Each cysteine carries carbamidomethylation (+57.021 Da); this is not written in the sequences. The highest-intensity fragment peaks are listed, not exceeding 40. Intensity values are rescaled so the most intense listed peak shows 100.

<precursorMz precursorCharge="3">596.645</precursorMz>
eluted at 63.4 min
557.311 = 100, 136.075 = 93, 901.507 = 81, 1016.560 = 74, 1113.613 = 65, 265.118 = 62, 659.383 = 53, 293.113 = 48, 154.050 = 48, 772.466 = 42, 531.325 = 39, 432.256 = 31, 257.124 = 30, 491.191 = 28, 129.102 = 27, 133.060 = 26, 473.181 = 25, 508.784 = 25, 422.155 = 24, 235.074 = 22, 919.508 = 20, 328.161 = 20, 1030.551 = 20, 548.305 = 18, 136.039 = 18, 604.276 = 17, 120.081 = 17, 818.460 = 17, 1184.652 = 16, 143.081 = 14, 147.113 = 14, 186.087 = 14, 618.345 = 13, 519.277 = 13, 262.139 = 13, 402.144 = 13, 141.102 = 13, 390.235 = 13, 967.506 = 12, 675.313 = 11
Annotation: y1 +K 147.113 | y2 +D 262.139 | y3 +K 390.235 | y4 +E 519.277 | y5 +V 618.345 | y7 +SL 818.460 | y8 +T 919.508 | y9 +P 1016.560 | y9++ 508.784 | y10 +P 1113.613 | y10++ 557.311 | y11 +A 1184.652 | b2 +SM(ox) 235.074 | b6 491.191 | b7 +I 604.276 | b8 +A 675.313 | y1-H2O 129.102 | y10-H2O++ 548.305 | b5-H2O 402.144 | b6-H2O 473.181 | internal AA 143.081 | internal GGA 186.087 | internal GGAA 257.124
Ranked matches:
1. SM(ox)GGAAIAPPTSLVEKDK [secure]
Modifications: oxidation on M2; Formula: C76H130N20O27S; Matched intensity: 48%; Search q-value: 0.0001; Stretches of unproven order: S1-M2, G3-A6, S12-L13
Probable co-eluting peptide: YEELQVTVGR, charge 2, m/z 597.31; its peaks: b2 293.113 | b3 422.155 | y4 432.256 | y5 531.325 | y6 659.383 | y7 772.466 | y8 901.507 | y9 1030.551

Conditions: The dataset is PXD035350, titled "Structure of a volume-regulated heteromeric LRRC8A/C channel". Species in the dataset: Homo sapiens and Mus musculus. The enzyme used for digestion was trypsin. Acquired on Orbitrap Exploris 480.